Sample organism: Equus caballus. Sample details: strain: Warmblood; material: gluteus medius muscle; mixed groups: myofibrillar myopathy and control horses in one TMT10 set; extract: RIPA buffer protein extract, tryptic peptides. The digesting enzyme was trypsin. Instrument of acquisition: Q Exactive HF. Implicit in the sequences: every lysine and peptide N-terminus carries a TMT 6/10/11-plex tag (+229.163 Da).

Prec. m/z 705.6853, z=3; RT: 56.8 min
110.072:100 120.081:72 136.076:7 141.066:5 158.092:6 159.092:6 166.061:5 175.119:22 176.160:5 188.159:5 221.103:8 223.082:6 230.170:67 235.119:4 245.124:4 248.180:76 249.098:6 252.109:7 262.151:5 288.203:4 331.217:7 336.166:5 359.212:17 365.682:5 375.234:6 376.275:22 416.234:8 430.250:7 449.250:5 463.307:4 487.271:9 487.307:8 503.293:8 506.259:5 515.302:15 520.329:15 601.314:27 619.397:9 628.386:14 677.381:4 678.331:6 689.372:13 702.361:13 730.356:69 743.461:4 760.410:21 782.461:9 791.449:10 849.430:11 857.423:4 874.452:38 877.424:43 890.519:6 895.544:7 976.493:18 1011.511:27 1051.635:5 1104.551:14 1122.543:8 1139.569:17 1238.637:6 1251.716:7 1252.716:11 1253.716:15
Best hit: EAGNEFVQHNAWQLSR (prob. 0.99)
Modifications: only the fixed ones; Molecular formula: C90[13C]4H140N27[15N]O28; Calculated mass: 2114.0496 Da; Intensity explained: 68%; Cleavages seen: 15 of 15; Neutral mass: 2114.034 Da
Interpreted peaks: y1 at 175.119; y2 at 262.151; y3 at 375.234; y4 at 503.293; y5 at 689.372; y6 at 760.410; y7 at 874.452; y8 at 1011.511; y8^2+ at 506.259; y9 at 1139.569; y10 at 1238.637; b1 at 359.212; b2 at 430.250; b3 at 487.271; b4 at 601.314; b5 at 730.356; b6 at 877.424; b7 at 976.493; b8 at 1104.551; b10^2+ at 678.331; y1-NH3 at 158.092; y2-NH3 at 245.124; y7-NH3 at 857.423; y9-NH3 at 1122.543; a1 at 331.217; a5 at 702.361; a6 at 849.430; internal HN at 252.109; imm. H at 110.072; imm. F at 120.081; imm. W at 159.092; intact tag at 230.170
Likely co-fragmented peptide: EGVLYVGSK (2+), giving y1 at 376.275; b2 at 416.234; y2 at 463.307; b3 at 515.302; y3 at 520.329; y4 at 619.397; b4 at 628.386; y5 at 782.461; b5 at 791.449; b6 at 890.519; y6 at 895.544; y8 at 1051.635